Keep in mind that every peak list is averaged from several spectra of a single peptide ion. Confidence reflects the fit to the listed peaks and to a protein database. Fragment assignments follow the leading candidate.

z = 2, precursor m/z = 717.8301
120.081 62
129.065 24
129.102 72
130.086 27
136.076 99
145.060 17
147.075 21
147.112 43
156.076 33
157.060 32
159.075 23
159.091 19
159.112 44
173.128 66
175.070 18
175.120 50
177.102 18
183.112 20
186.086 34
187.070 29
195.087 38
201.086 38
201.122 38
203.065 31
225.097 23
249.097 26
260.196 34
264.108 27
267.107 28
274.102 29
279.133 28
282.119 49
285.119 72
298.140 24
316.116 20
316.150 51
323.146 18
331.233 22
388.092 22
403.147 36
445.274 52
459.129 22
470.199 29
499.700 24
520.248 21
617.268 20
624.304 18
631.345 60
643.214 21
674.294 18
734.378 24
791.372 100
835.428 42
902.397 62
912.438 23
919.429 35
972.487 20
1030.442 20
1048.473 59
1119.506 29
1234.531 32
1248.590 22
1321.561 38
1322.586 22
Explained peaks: 147.112 (y1 +K), 260.196 (y2 +L), 331.233 (y3 +A), 445.274 (y4 +N), 631.345 (y6 +GE), 791.372 (y7 +C(cam)), 919.429 (y8 +Q), 1048.473 (y9 +E), 1119.506 (y10 +A), 1234.531 (y11 +D), 1321.561 (y12 +S), 201.122 (b2 +IS), 316.150 (b3 +D), 129.102 (y1-H2O), 130.086 (y1-NH3), 902.397 (y8-NH3), 1030.442 (y9-H2O), 183.112 (b2-H2O), 298.140 (b3-H2O), 173.128 (a2), 274.102 (int. SDA), 316.116 (int. DAE), 403.147 (int. SDAE)
Match: ISDAEQC(cam)GENALK
Estimated confidence: 0.99
Formula: C57H95N17O24S
Monoisotopic mass: 1433.6457 Da
Matched intensity: 44%
Residues the ladder does not order: G8-E9

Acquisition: Origin (species): Homo sapiens. Spectra were acquired by HCD fragmentation.